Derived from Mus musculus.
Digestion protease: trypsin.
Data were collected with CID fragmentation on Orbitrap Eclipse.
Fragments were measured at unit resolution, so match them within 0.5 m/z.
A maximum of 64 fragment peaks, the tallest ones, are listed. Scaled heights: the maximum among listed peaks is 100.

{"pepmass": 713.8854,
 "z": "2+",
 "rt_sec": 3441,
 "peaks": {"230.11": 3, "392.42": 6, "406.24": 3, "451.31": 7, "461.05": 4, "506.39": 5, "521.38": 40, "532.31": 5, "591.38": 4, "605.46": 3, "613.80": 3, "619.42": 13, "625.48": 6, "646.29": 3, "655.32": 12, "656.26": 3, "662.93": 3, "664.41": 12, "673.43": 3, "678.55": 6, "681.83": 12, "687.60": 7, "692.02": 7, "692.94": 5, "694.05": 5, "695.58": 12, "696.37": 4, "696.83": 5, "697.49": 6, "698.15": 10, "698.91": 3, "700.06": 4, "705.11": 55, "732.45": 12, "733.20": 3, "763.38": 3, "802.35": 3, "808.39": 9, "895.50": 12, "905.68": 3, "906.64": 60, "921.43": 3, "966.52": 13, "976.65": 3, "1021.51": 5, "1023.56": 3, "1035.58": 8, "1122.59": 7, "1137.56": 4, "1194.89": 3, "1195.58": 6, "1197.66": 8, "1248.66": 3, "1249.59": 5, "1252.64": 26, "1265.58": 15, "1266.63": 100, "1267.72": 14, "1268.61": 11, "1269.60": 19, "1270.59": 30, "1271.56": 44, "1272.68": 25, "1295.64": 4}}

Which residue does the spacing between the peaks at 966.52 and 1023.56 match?
It works out to 57.04, which fits glycine (G) (residue mass 57.02).

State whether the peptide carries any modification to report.
Yes. Modification(s): a TMTpro tag on the N-terminus.

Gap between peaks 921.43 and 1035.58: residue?
The peaks are 114.15 apart, matching asparagine (N) with residue mass 114.04.

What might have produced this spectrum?
#1 (tmtpro)-SNILYAGNDR - 0.99

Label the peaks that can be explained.
| m/z | ion |
|---|---|
| 506.39 | b2 |
| 532.31 | y5 |
| 591.38 | a3 |
| 619.42 | b3 |
| 705.11 | precursor-H2O^2 |
| 732.45 | b4 |
| 808.39 | y7 |
| 895.50 | b5 |
| 921.43 | y8 |
| 966.52 | b6 |
| 1023.56 | b7 |
| 1035.58 | y9 |
| 1137.56 | b8 |
| 1252.64 | b9 |

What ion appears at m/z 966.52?
The annotation at m/z 966.52 is b6, which stands for the first 6 residues (SNILYA), charge 1+.

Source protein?
IgLON family member 5 (Iglon5, Q8HW98), residues 69 to 78.

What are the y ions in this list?
y5, y7, y8 and y9.